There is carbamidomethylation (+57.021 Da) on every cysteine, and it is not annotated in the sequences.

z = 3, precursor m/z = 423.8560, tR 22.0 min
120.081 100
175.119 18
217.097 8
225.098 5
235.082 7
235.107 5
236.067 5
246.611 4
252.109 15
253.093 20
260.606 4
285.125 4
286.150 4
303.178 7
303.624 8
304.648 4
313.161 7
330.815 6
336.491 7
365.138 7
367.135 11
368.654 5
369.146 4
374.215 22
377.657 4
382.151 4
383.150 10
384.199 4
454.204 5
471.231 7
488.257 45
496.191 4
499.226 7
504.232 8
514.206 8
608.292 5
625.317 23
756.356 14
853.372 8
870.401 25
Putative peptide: FDHNMHNAQR
Confidence in the match: almost certain
Mods: none | Molecular formula: C52H76N20O16S | Calculated mass: 1268.5469 Da | Error: -0.6 ppm | Explained intensity: 82% | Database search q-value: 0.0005 | Observed mass: 1268.546 Da
Assigned peaks: imm. F 120.081, y1 175.119, int(DH-CO) 225.098, a2 235.107, int(HN) 252.109, int(DH) 253.093, y2-NH3 286.150, y2 303.178, y5-NH3(2+) 304.648, y5(2+) 313.161, y8(3+) 336.491, int(DHN) 367.135, y3 374.215, b3-H2O 382.151, int(HNM) 383.150, y4-NH3 471.231, y4 488.257, b4-H2O 496.191, y8(2+) 504.232, b4 514.206, y5-NH3 608.292, y5 625.317, y6 756.356, y7-NH3 853.372, y7 870.401

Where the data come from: Protein digestion was performed with trypsin. The data come from Orbitrap Fusion.